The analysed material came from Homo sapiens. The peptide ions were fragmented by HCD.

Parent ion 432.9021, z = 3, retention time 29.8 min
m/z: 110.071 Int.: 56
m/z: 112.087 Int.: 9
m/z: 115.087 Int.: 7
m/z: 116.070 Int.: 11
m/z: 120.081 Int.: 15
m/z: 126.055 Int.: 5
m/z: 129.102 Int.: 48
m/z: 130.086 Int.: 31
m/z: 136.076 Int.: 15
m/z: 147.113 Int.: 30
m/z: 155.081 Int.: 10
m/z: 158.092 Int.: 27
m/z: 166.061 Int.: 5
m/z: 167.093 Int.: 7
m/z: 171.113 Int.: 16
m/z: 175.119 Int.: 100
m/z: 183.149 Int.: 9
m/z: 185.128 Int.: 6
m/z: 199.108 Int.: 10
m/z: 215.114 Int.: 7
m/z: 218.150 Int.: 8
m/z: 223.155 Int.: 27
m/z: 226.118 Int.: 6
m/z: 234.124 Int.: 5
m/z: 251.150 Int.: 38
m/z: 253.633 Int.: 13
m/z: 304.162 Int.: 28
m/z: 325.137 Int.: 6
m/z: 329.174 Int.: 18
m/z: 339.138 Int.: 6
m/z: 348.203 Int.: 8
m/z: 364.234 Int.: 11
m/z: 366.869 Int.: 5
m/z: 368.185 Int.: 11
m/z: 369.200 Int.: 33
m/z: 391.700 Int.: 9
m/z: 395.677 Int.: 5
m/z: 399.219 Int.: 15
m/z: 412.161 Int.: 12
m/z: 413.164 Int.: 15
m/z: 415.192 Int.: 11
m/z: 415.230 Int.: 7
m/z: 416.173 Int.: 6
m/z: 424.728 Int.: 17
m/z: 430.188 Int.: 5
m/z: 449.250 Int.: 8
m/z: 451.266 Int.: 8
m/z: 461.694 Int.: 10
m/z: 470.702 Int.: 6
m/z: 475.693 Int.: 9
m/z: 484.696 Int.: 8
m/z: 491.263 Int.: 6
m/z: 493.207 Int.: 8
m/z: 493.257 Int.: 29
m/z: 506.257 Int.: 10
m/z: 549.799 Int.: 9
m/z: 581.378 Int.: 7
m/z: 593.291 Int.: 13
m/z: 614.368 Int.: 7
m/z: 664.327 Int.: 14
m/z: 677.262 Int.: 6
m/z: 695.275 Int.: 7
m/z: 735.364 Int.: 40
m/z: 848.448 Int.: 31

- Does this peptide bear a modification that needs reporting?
  No, nothing to report.

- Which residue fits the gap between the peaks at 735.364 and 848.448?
  Here the gap is 113.084, a match for leucine or isoleucine (L/I) with its residue mass of 113.084.

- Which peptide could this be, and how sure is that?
  * TPLHLAASHGHR	confident, 99%

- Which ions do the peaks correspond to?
  110.071 (Imm-H); 112.087 (Imm-R-NH3); 158.092 (y1-NH3); 171.113 (a2); 175.119 (y1); 185.128 (int. LA); 199.108 (b2); 223.155 (int. LH-CO); 251.150 (int. LH); 253.633 (y4++); 329.174 (y9+++); 348.203 (int. PLH); 364.234 (int. LHL); 366.869 (y10+++); 368.185 (y7++); 369.200 (y3); 399.219 (y11+++); 424.728 (y8++); 449.250 (b4); 506.257 (y4); 549.799 (y10++); 593.291 (y5); 664.327 (y6); 735.364 (y7); 848.448 (y8)